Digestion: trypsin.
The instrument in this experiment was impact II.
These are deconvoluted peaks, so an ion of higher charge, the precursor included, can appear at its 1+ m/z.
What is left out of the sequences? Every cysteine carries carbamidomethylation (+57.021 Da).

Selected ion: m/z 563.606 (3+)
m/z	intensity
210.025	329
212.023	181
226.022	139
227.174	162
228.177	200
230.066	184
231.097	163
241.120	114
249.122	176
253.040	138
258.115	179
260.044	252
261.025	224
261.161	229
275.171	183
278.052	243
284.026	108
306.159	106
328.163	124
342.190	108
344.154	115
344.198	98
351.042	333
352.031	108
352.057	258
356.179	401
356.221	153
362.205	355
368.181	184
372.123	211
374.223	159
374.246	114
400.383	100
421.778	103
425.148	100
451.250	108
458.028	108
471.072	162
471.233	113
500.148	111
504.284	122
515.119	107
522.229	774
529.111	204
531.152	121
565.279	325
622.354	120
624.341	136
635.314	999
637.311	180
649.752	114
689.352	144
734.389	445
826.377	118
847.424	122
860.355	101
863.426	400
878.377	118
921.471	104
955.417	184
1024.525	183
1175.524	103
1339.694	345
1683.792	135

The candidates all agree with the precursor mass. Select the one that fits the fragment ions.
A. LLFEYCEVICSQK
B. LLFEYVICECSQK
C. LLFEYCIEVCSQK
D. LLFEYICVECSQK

A
Match counts for b and y ions: 10 for A, 5 for B, 7 for C and 5 for D.

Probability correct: 0.99
Peak annotations:
635.314 → y5
522.229 → y4
734.389 → y6
863.426 → y7
362.205 → y3
955.417 → b7
275.171 → y2
227.174 → b2
826.377 → b6
374.246 → b3
344.198 → y3-H2O